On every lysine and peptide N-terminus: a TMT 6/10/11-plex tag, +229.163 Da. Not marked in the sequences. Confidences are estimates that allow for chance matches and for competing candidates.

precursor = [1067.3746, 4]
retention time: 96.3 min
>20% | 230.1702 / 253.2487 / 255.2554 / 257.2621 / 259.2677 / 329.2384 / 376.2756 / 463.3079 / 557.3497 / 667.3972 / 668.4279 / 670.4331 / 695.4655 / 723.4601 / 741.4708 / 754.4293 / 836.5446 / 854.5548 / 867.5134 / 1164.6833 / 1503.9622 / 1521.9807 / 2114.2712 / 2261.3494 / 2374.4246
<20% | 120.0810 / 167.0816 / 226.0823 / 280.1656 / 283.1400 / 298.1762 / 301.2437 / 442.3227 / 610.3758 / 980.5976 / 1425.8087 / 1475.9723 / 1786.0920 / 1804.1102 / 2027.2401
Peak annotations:
| m/z | ion |
|---|---|
| 376.28 | y1 +K |
| 463.31 | y2 +S |
| 610.38 | y3 +F |
| 667.40 | y4 +G |
| 754.43 | y5 +S |
| 867.51 | y6 +L |
| 980.60 | y7 +L |
| 1164.68 | y9 +PS |
| 329.24 | b1 +V |
| 442.32 | b2 +L |
| 557.35 | b3 +D |
| 670.43 | b4 +L |
| 741.47 | b5 +A |
| 854.55 | b6 +I |
| 1521.98 | b10 |
| 1804.11 | b13 +PGQ |
| 2114.27 | b16 +LQS[Dehydrated] |
| 2261.35 | b17 +F |
| 2374.42 | b18 +L |
| 723.46 | b5-H2O |
| 836.54 | b6-H2O |
| 1503.96 | b10-H2O |
| 1786.09 | b13-H2O |
| 2027.24 | b15-H2O |
| 301.24 | a1 |
| 280.17 | int(PSL-H2O) |
| 283.14 | int(PGQ) |
| 298.18 | int(PSL) |
| 668.43 | int(PVNK) |
| 120.08 | imm. F |
| 230.17 | tag ion |
First choice: VLDLAIPVNKPGQLQS[Dehydrated]FLLSGTQNQPSLLSGFSK
Estimated confidence: 0.50
Other possibilities: VLDLAIPVNKPGQLQSFLLSGT[Dehydrated]QNQPSLLSGFSK (0.10); VLDLAIPVNKPGQLQSFLLS[Dehydrated]GTQNQPSLLSGFSK (0.10); other (0.30)
These differ only in where the modification sits.

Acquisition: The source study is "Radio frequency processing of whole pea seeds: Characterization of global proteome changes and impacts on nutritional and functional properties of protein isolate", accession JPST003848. Taxonomy: Lathyrus oleraceus subsp. oleraceus. Recorded for this sample: material: seed protein isolate. Proteins were cut into peptides with trypsin. Instrument | Q Exactive.